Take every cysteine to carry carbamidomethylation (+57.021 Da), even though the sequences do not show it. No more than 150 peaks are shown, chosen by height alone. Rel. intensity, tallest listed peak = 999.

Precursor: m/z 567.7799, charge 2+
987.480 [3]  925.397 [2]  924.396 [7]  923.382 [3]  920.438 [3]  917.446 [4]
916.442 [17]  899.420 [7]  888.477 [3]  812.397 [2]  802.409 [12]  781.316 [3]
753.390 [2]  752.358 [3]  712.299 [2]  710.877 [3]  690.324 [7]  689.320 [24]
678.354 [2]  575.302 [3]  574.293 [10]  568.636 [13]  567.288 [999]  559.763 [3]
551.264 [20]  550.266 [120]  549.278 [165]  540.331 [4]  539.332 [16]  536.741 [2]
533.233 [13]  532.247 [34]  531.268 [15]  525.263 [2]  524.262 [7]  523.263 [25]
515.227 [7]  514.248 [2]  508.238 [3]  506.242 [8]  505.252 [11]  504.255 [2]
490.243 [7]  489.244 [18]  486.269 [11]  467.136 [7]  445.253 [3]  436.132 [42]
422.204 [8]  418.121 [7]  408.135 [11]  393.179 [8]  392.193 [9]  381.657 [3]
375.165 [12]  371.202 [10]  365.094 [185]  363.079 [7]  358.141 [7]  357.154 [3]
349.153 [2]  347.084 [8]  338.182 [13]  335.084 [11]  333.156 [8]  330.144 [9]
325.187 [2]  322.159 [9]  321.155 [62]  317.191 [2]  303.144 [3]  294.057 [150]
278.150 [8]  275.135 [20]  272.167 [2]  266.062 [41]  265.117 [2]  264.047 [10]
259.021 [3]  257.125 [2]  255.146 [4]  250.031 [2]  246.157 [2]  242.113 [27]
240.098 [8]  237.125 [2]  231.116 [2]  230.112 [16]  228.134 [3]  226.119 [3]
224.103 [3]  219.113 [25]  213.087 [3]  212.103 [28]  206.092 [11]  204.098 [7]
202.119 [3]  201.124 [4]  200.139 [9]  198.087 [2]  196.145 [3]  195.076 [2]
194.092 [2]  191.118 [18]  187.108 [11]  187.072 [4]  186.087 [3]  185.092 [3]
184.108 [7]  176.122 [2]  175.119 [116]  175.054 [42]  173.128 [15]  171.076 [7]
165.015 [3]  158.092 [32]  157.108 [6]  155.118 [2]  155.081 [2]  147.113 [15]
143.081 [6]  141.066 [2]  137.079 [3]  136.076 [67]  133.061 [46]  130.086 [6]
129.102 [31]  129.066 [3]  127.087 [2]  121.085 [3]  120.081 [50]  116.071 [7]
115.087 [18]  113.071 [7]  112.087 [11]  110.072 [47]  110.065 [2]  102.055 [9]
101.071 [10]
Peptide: FANLN(+0.98)EQAAR
Confidence: 99%
Modified residues: deamidation on N5
Formula: C48H75N15O17
Theoretical neutral mass: 1133.5465 Da
Precursor error: -1.1 ppm
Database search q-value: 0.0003
From protein: Alpha-internexin (Ina, P46660)
Ion assignments:
101.071 Imm-Q
102.055 Imm-E
112.087 Imm-R-NH3
120.081 Imm-F
121.085 Imm-F isotope
157.108 y1-H2O
158.092 y1-NH3
175.119 y1
176.122 y1 isotope
191.118 a2
219.113 b2
246.157 y2
317.191 y3
333.156 b3
445.253 y4
574.293 y5
689.320 y6
690.324 y6 isotope
802.409 y7
899.420 y8-NH3
916.442 y8
917.446 y8 isotope
987.480 y9

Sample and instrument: The sample comes from Mus musculus. Experimental condition: material: brain lysate; extract: RNA pulldown eluate (biotin elution). The enzyme used for digestion was trypsin. Mass spectrometer: Q Exactive HF.